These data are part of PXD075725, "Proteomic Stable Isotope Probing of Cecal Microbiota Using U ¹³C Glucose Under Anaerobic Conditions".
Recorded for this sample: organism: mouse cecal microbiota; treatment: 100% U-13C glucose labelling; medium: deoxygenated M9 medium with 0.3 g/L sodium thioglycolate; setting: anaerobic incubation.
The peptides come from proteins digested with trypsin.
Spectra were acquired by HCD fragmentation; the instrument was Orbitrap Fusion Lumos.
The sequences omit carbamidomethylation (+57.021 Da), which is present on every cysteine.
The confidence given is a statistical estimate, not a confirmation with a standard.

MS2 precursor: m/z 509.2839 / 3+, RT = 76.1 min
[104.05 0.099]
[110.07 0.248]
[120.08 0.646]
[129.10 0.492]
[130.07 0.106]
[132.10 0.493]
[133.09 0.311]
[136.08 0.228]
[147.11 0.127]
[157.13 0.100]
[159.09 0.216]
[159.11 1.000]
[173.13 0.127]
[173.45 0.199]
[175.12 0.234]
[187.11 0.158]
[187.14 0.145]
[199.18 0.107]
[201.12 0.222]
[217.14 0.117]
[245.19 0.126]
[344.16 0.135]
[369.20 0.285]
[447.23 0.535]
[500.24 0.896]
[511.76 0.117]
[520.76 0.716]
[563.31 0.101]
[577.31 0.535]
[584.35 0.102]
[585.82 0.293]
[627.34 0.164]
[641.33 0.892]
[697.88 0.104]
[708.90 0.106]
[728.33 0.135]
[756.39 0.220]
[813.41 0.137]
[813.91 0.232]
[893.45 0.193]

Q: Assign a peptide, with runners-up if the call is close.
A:
1. EIRDELHFLQLI (prob. 99%)

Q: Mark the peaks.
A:
132.10: y1
245.19: y2
756.39: b6
893.45: b7
447.23: b7++
520.76: b8++
577.31: b9++
641.33: b10++
697.88: b11++
511.76: b8-H2O++
110.07: H immonium
120.08: F immonium

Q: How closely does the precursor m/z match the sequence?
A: The calculated value is m/z 509.2840, and the resulting error is -0.1 ppm.